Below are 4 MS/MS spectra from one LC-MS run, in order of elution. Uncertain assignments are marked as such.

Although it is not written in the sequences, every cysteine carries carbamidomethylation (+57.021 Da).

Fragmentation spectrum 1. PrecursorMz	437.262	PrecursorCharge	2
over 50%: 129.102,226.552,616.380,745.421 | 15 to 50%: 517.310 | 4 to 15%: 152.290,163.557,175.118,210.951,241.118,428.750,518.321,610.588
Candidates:
1. KEVQTLR | fairly confident
PTMs: none | Chemical formula: C37H68N12O12
Marked peaks:
- y1, 175.118
- b2-NH3, 241.118
- parent-NH3++, 428.750
- y4, 517.310
- y5, 616.380
- y6, 745.421

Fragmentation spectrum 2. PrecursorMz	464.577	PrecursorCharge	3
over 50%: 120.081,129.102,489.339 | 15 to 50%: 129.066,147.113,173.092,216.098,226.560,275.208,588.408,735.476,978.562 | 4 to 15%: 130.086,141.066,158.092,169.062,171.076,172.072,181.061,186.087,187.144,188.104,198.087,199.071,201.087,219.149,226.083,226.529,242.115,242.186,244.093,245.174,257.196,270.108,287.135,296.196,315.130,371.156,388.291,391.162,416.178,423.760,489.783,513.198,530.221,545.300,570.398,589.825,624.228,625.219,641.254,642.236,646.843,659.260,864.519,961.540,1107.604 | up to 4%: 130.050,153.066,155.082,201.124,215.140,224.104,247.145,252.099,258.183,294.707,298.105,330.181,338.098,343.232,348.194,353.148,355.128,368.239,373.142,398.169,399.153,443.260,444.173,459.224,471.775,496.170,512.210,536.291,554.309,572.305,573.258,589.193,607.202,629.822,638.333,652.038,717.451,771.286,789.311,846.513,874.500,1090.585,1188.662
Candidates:
1. QSSQRM(+15.99)RQNLK | leaning
Marked peaks:
- y1-H2O, 129.102
- y1-NH3, 130.086
- y1, 147.113
- a2, 188.104
- b2-H2O, 198.087
- b2-NH3, 199.071
- b2, 216.098
- y2-H2O, 242.186
- y8++, 545.300
- y7, 961.540
Likely also present: TNAENEFVTIKK, 3+, precursor 465.25. Ions: y2 275.208, b3 287.135, y3 388.291, b4 416.178, y4 489.339, b5 530.221, y5 588.408, b6 659.260, y6 735.476, y7 864.519, y8 978.562, y9 1107.604

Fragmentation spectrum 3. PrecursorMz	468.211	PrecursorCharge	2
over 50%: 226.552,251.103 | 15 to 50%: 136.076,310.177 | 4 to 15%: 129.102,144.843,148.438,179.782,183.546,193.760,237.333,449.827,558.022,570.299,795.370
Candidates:
1. DYSPYYK | tentative
Marked peaks:
- y1-H2O, 129.102
- imm. Y, 136.076
- a2, 251.103
- y2, 310.177
- y4, 570.299

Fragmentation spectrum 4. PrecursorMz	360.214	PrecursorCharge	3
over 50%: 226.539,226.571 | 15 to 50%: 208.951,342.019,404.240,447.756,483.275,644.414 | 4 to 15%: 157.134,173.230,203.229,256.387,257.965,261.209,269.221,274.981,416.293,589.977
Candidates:
1. LASYLEKVR | fairly confident
PTMs: none | Chemical formula: C49H83N13O14
Marked peaks:
- a2, 157.134
- y6++, 404.240
- y7++, 447.756
- y8++, 483.275
- y5, 644.414

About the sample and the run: Proteins were cut into peptides with trypsin. The mass spectrometer was Orbitrap Exploris 480.